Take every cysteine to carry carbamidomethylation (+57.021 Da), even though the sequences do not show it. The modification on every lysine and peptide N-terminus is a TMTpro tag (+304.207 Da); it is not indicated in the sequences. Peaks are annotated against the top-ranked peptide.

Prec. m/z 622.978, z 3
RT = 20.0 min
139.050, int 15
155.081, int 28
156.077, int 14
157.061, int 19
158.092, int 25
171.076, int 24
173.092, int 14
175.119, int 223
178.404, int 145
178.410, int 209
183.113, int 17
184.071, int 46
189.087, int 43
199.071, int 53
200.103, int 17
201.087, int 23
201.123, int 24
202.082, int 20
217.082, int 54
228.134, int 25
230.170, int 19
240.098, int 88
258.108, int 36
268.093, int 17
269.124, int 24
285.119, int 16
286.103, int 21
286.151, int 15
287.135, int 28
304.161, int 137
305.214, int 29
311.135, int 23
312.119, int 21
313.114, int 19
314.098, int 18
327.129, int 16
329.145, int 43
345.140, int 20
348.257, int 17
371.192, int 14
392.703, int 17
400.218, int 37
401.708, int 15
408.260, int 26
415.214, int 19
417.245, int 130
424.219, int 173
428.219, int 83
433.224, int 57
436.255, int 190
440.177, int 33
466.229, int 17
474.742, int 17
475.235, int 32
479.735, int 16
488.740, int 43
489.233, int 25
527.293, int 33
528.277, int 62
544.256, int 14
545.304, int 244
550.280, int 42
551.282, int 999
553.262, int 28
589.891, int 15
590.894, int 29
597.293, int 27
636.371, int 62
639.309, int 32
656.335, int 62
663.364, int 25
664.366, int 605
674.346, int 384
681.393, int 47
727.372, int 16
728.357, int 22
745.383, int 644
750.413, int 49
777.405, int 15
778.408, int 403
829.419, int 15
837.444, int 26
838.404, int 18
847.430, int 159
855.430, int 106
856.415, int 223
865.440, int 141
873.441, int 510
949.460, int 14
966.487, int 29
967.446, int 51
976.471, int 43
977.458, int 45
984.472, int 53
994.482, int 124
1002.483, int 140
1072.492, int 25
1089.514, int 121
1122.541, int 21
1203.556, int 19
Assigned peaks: 551.282 = b2 | 745.383 = y6 | 664.366 = b3 | 873.441 = y7 | 778.408 = b4 | 674.346 = y5 | 545.304 = y4 | 856.415 = y7-17 | 175.119 = y1 | 436.255 = b1 | 847.430 = b5-18 | 865.440 = b5 | 1002.483 = y8 | 304.161 = y2 | 417.245 = y3 | 994.482 = b6 | 1089.514 = y9 | 855.430 = y7-18 | 240.098 = int(EQ-18) | 428.219 = y7-18(2+) | 656.335 = y5-18 | 528.277 = y4-17 | 636.371 = a3 | 217.082 = int(SE) | 984.472 = y8-18 | 199.071 = int(SE-18) | 750.413 = a4 | 184.071 = int(NS-18) | 977.458 = b6-17 | 189.087 = int(SE-28) | 329.145 = int(EQA) | 976.471 = b6-18 | 400.218 = y3-17 | 258.108 = int(EQ) | 527.293 = y4-18 | 966.487 = a6 | 305.214 = intact tag | 287.135 = y2-17 | 837.444 = a5 | 408.260 = a1 | 158.092 = y1-17 | 1072.492 = y9-17 | 228.134 = int(LN) | 201.087 = int(AE) | 311.135 = int(EQA-18) | 728.357 = y6-17 | 1122.541 = b7 | 345.140 = int(SEQ) | 202.082 = int(NS) | 1203.556 = y10 | 200.103 = int(QA) | 327.129 = int(SEQ-18) | 727.372 = y6-18 | 286.151 = y2-18 | 173.092 = int(AE-28) | 371.192 = int(EQL)
Proposed sequence: MDLNSEQAEQLER, probability 0.99
Molecular formula: C70[13C]7H128N20[15N]2O29S
Calculated mass: 1865.9114 Da
Backbone bonds with an ion: 12 of 12
Taxon: Homo sapiens
Order not shown by the fragments: none

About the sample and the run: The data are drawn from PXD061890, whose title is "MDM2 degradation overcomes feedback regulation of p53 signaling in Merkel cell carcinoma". This sample is of Homo sapiens origin. Enzyme used for proteolysis: trypsin. The measurements used Orbitrap Fusion Lumos as the mass spectrometer and HCD for fragmentation.